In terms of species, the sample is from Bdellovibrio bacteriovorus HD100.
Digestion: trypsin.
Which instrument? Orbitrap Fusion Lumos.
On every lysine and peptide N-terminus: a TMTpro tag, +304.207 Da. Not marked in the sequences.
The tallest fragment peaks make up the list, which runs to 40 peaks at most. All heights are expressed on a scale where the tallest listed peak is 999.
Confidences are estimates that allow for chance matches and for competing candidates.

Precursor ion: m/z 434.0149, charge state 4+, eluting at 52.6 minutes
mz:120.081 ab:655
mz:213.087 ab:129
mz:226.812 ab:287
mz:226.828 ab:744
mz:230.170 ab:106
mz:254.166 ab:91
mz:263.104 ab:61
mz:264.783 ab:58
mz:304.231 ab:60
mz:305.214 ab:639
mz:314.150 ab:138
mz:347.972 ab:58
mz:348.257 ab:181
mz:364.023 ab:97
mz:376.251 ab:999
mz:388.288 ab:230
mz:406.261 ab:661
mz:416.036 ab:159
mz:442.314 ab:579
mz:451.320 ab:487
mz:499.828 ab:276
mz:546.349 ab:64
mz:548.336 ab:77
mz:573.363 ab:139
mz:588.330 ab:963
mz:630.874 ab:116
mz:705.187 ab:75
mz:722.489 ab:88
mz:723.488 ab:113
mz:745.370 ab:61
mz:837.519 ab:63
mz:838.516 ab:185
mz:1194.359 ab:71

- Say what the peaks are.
  451.320 y1 +K, 442.314 y2++ +K, 499.828 y3++ +D, 573.363 y4++ +F, 630.874 y5++ +D, 376.251 b1 +A, 588.330 b3 +PD, 348.257 a1, 213.087 int. PD, 263.104 int. DF, 548.336 int. DK, 120.081 immonium F, 305.214 cleaved tag

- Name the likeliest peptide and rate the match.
  1. APDFDKK [99%]

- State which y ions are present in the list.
  y1, y2, y3, y4 and y5.

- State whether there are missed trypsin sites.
  Cleavage did not occur after K6; the total is 1.

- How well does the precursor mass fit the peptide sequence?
  Taking 434.0158 as the calculated m/z, the error equals -2.1 ppm.